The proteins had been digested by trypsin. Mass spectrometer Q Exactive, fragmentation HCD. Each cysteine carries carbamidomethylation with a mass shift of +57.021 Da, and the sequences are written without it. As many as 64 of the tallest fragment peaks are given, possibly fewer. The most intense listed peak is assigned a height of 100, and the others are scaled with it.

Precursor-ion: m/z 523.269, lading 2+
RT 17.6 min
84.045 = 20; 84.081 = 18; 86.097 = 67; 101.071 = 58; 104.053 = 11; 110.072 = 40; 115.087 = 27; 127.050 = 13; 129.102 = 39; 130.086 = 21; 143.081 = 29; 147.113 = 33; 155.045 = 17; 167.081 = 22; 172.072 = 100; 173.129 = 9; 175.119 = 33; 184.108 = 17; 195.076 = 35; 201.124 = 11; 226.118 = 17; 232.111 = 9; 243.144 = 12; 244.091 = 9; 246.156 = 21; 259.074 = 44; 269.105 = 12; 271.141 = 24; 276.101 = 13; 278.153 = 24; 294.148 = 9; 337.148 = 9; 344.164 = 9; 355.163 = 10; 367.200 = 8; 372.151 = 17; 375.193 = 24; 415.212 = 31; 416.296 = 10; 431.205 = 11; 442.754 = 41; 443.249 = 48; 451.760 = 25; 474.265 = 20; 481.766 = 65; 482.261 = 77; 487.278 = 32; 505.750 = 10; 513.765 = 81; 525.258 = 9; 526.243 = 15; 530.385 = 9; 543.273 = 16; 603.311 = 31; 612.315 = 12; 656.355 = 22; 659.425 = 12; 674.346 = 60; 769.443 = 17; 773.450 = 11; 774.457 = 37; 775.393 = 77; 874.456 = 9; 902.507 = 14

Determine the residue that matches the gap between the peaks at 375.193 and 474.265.
The two peaks differ by 99.072; this matches valine (V), residue mass 99.068.

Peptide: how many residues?
A total of 10 residues.

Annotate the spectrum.
175.12  y1
246.16  y2
375.19  y3
474.27  y4
603.31  y5
674.35  y6
775.39  y7
874.46  y8
172.07  b2
271.14  b3
155.05  b2-NH3
355.16  b4-NH3
243.14  a3
84.05  immonium E-H2O

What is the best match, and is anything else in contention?
GNVTAEVEAR (confidence 99%)

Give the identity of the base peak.
The peak at m/z 172.072 is the ion b2, which here means the first 2 residues (GN), charge 1+.

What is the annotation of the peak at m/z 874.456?
The peak at m/z 874.456 is y8: the last 8 residues (VTAEVEAR), charge 1+.

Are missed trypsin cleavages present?
It has none.

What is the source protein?
NADH dehydrogenase [ubiquinone] 1 beta subcomplex subunit 11, mitochondrial (PSYICH_LOCUS9092, A0A9P0GGA3), residues 31 to 40.